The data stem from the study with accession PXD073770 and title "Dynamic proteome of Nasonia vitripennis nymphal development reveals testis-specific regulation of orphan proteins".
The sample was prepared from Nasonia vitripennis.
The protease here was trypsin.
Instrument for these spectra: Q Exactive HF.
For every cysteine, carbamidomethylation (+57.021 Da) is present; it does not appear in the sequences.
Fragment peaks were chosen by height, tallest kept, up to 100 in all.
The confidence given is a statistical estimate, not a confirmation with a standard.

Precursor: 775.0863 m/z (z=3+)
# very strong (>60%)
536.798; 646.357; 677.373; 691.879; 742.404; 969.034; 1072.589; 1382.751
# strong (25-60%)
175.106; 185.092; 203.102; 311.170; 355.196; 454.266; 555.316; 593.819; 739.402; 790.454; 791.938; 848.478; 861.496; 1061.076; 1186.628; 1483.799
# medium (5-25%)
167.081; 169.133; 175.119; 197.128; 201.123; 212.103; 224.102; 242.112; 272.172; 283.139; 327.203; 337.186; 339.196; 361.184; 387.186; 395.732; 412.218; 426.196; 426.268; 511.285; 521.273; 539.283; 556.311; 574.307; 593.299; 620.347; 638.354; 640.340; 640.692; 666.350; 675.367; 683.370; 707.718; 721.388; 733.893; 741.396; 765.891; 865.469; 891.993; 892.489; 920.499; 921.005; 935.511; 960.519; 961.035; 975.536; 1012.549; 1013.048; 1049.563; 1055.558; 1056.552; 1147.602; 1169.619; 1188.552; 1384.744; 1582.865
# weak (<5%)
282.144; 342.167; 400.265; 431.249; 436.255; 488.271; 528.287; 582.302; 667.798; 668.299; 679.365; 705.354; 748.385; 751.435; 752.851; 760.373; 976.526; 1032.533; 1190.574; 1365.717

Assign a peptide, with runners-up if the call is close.
TTPSPGSIVTPVNPNAIGGYKPR
ID confidence: high, 99%

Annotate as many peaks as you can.
internal PV-CO 169.133
a2 175.106
y1 175.119
b2-H2O 185.092
internal PV 197.128
internal SI 201.123
b2 203.102
internal NP 212.103
internal SPG-H2O 224.102
internal SPG 242.112
y2 272.172
b3-H2O 282.144
internal PNA 283.139
internal PVN 311.170
internal PGSI 355.196
b4 387.186
y7 2+ 395.732
y3 400.265
internal TPVN 412.218
internal PSPGS 426.196
y8 2+ 431.249
internal PGSIV 454.266
y9 2+ 488.271
y10-NH3 2+ 528.287
y10 2+ 536.798
internal PSPGSI 539.283
internal PGSIVT 555.316
internal PVNPNA 593.299
y11 2+ 593.819
y5 620.347
y20 3+ 675.367
y6 677.373
y13-NH3 2+ 683.370
y13 2+ 691.879
y21 3+ 707.718
y14-NH3 2+ 733.893
y22 3+ 741.396
y14 2+ 742.404
y7 790.454
y15 2+ 791.938
y16 2+ 848.478
y8 861.496
y17 2+ 891.993
y17 2+ M+1 892.489
y18 2+ 920.499
y18 2+ M+1 921.005
y19-NH3 2+ 960.519
y19 2+ 969.034
y9 975.536
y20 2+ 1012.549
y20 2+ M+1 1013.048
y10-NH3 1055.558
y21 2+ 1061.076
y10 1072.589
y11 1186.628
y13-NH3 1365.717
y13 1382.751
y14 1483.799
y15 1582.865